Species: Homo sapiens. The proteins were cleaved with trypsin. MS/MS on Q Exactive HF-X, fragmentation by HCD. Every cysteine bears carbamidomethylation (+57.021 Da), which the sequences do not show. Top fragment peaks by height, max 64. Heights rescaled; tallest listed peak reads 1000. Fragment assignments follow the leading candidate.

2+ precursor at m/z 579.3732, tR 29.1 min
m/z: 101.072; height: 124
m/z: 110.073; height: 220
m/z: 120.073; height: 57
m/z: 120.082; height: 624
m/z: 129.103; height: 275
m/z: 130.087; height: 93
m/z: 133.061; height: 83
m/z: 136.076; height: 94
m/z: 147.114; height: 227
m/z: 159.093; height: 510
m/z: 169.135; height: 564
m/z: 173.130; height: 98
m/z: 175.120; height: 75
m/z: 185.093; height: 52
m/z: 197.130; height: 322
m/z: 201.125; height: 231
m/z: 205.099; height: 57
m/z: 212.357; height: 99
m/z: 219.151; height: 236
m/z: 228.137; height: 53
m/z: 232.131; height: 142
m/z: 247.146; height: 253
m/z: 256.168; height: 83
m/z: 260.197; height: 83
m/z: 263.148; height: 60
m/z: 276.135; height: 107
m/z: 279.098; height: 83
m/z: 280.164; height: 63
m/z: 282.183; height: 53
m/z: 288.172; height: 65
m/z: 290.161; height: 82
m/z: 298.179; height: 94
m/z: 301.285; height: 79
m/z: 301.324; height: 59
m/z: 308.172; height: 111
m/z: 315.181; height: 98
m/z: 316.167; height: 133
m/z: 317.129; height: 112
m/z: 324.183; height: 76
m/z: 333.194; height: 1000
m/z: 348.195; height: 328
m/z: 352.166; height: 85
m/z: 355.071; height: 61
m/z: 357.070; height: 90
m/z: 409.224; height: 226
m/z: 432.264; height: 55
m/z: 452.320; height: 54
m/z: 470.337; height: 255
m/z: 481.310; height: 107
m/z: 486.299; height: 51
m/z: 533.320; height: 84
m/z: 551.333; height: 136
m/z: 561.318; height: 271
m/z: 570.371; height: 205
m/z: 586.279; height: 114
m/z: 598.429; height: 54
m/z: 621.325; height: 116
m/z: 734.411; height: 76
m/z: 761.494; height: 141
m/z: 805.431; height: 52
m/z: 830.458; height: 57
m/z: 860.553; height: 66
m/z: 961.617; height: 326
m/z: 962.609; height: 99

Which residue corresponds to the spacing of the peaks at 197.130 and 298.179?
Gap 101.049: threonine (T), residue mass 101.048.

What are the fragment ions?
- 147.11: y_1 +K
- 260.20: y_2 +I
- 470.34: y_4 +PI
- 598.43: y_5 +K
- 761.49: y_6 +Y
- 860.55: y_7 +V
- 961.62: y_8 +T
- 481.31: y_8(2+)
- 197.13: b_2 +PV
- 298.18: b_3 +T
- 129.10: y_1-H2O
- 130.09: y_1-NH3
- 280.16: b_3-H2O
- 169.14: a_2
- 570.37: precursor-H2O(2+)
- 136.08: imm. Y

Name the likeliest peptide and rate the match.
  PVTVYKPIIK [almost certain, 99%]

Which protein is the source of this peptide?
Isoform 2 of Periostin (POSTN, Q15063-2), residues 665 to 674.

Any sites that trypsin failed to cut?
Missed sites: 0.

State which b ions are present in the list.
b2 and b3.